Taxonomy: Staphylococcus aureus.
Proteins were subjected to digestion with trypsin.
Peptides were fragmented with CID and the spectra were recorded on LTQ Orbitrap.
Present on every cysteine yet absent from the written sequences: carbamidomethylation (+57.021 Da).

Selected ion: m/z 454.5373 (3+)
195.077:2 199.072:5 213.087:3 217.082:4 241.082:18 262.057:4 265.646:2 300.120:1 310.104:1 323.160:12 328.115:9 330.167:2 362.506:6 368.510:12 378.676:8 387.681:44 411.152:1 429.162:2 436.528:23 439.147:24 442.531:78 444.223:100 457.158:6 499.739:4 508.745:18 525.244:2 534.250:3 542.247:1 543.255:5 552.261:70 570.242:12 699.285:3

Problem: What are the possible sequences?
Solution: EESELEDAFHR 99%

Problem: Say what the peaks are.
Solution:
mz,ion
199.072,ES-18 internal
217.082,ES internal
241.082,b(2)-18
265.646,y(4)(2+)
323.160,y(5)(2+)
328.115,b(3)-18
330.167,SEL internal
368.510,y(9)(3+)
378.676,y(6)-18(2+)
387.681,y(6)(2+)
444.223,y(7)(2+)
457.158,b(4)-18
499.739,y(8)-18(2+)
508.745,y(8)(2+)
543.255,y(9)-18(2+)
552.261,y(9)(2+)
570.242,b(5)-18
699.285,b(6)-18